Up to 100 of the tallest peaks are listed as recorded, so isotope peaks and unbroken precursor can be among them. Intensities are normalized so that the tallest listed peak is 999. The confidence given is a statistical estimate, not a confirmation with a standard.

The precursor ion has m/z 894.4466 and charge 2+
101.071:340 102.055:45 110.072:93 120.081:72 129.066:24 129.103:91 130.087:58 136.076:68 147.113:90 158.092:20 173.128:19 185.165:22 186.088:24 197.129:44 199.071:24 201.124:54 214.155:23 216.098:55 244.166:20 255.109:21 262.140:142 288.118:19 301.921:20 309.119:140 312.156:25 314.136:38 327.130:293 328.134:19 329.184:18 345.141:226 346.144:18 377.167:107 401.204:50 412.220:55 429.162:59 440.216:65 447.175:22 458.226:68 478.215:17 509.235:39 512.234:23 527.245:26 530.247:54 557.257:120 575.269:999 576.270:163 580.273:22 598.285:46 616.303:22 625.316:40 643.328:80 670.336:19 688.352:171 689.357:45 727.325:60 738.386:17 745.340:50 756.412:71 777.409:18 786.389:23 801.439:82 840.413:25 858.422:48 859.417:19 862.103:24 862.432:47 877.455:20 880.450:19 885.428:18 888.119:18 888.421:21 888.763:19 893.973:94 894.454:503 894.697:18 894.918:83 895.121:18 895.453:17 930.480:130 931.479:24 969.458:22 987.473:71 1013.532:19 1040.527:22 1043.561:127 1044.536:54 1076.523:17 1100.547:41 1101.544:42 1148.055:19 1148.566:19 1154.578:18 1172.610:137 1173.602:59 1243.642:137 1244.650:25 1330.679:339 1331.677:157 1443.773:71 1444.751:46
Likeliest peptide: ESQISAEIELLPTN[Deamidated]DK
Estimated confidence: 99%
Formula: C76H126N18O31 | Matched intensity: 76% | Backbone bonds with an ion: 13 of 15 | Species: Mus musculus | Stretches of unproven order: E1-Q3
Peak identities: 147.113 -> y1; 262.140 -> y2; 377.167 -> y3; 478.215 -> y4; 575.269 -> y5; 688.352 -> y6; 801.439 -> y7; 930.480 -> y8; 1043.561 -> y9; 1172.610 -> y10; 1243.642 -> y11; 1330.679 -> y12; 1443.773 -> y13; 345.141 -> b3; 458.226 -> b4; 616.303 -> b6; 745.340 -> b7; 858.422 -> b8; 987.473 -> b9; 1100.547 -> b10; 129.103 -> y1-18; 130.087 -> y1-17; 557.257 -> y5-18; 670.336 -> y6-18; 777.409 -> y14-18(2+); 199.071 -> b2-18; 327.130 -> b3-18; 440.216 -> b4-18; 527.245 -> b5-18; 598.285 -> b6-18; 727.325 -> b7-18; 840.413 -> b8-18; 969.458 -> b9-18; 102.055 -> a1; 894.454 -> precursor(2+); 173.128 -> internal-IS-28; 201.124 -> internal-IS; 216.098 -> internal-SQ; 288.118 -> internal-SAE; 314.136 -> internal-PTN[Deamidated]; 329.184 -> internal-SQI; 401.204 -> internal-ISAE; 429.162 -> internal-PTN[Deamidated]D; 101.071 -> imm Q; 328.134 -> b3-18 iso1; 346.144 -> b3 iso1; 576.270 -> y5 iso1; 689.357 -> y6 iso1; 931.479 -> y8 iso1; 1101.544 -> b10 iso1; 1244.650 -> y11 iso1; 1331.677 -> y12 iso1

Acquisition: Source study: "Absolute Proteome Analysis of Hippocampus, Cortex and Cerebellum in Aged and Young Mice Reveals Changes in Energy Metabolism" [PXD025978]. Sample organism: Mus musculus. Sample details: strain: C57BL/10J; extract: SDS lysate, MED FASP LysC and trypsin digest. The proteins were cleaved with trypsin. Precursors were fragmented using HCD; instrument: Q Exactive HF.